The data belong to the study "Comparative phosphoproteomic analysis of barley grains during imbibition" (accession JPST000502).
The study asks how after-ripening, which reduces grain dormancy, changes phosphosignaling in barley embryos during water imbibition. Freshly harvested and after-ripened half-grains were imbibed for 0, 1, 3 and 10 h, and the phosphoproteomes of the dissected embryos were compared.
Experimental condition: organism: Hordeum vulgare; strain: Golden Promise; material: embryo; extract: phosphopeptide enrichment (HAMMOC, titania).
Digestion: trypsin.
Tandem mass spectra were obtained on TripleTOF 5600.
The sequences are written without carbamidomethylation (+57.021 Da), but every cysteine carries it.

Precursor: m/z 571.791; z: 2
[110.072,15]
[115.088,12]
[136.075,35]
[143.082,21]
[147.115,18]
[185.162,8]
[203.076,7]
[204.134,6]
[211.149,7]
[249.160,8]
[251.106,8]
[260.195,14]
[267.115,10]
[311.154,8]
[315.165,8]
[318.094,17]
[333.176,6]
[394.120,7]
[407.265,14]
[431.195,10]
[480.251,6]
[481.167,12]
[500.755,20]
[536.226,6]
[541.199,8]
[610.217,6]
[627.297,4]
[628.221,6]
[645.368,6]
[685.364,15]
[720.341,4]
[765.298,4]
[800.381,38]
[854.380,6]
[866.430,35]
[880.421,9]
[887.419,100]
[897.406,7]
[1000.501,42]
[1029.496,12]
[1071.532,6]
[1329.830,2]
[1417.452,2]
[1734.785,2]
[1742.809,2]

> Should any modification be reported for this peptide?
No, there is none to report.

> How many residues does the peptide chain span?
Peptide length = 10 residues.

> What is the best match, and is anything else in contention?
AALSDDYFIK
ID confidence: secure, 99%
Alternative assignments: none

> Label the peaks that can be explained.
y1 +K 147.115, y2 +I 260.195, y3 +F 407.265, y5 +DY 685.364, y6 +D 800.381, y7 +S 887.419, y8 +L 1000.501, y8 2+ 500.755, y9 +A 1071.532, b2 +AA 143.082, a2 115.088, int(SDD) 318.094, imm. Y 136.075

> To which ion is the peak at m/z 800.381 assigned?
m/z 800.381 is due to y6, that is, the last 6 residues (DDYFIK), charge 1+.

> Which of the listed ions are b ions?
b2.

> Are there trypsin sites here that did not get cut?
None.